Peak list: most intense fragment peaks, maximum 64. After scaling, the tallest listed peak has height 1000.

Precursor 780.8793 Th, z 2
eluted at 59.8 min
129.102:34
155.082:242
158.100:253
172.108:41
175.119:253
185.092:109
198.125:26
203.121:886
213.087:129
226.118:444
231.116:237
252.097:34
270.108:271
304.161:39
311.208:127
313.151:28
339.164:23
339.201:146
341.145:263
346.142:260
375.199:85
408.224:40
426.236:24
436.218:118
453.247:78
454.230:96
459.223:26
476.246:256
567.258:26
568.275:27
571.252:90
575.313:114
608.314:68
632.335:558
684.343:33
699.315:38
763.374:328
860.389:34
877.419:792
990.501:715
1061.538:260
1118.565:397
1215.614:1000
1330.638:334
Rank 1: MVDPGALNMGVTAER
Est. probability: 99%
Modifications: none; Monoisotopic mass: 1559.7436 Da; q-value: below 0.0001; Residues whose order the peaks leave open: M1-V2
Explained peaks:
155.082,internal PG
175.119,y1
185.092,internal DP-CO
203.121,a2
213.087,internal DP
226.118,internal PGA
231.116,b2
270.108,internal DPG
304.161,y2
339.201,internal PGAL
341.145,internal DPGA
346.142,b3
375.199,y3
453.247,internal PGALN
459.223,y4-NH3
476.246,y4
571.252,b6
575.313,y5
608.314,y12²⁺
632.335,y6
684.343,b7
763.374,y7
860.389,y8-NH3
877.419,y8
990.501,y9
1061.538,y10
1118.565,y11
1215.614,y12
1330.638,y13

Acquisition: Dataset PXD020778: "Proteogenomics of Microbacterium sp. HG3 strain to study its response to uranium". Sample source (organism): Microbacterium sp. Proteolytic enzyme: trypsin. Instrument of acquisition: Q Exactive HF.